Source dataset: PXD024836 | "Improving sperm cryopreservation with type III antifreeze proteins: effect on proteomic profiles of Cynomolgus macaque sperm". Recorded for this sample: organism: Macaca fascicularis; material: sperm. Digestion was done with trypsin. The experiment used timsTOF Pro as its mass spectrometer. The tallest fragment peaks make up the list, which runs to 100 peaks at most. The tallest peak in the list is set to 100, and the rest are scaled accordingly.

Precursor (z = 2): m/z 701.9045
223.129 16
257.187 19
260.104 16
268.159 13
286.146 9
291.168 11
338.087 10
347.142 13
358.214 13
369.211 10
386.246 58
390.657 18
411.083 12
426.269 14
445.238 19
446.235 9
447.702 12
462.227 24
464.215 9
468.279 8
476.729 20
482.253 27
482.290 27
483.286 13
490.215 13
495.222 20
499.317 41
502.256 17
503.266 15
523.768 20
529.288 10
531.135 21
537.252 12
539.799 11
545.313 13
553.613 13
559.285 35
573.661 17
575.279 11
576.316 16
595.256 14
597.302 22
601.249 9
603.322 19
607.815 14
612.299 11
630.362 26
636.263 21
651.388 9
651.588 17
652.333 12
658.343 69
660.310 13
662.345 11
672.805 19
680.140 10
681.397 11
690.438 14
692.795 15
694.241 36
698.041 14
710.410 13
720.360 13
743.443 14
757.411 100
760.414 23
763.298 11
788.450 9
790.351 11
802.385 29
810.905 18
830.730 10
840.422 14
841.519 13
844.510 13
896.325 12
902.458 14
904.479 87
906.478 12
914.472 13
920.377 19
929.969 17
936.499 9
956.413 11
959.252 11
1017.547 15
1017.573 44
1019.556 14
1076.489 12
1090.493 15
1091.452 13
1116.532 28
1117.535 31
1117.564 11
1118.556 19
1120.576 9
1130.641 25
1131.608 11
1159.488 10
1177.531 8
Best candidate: TK[Carbamyl]IIFVVGGPGSGK
Posterior probability: 0.75
Other possibilities: [Carbamyl]-TKIIFVVGGPGSGK (confidence 0.15)
Identified fragments (first sequence): {"y3": 291.168, "b3-NH3": 369.211, "b3": 386.246, "y5": 445.238, "b4-NH3": 482.290, "b4": 499.317, "y6": 502.256, "y7": 559.285, "y13²⁺": 651.388, "y8": 658.343, "y9": 757.411, "b7": 844.510, "y10": 904.479, "y11": 1017.573, "y12": 1130.641}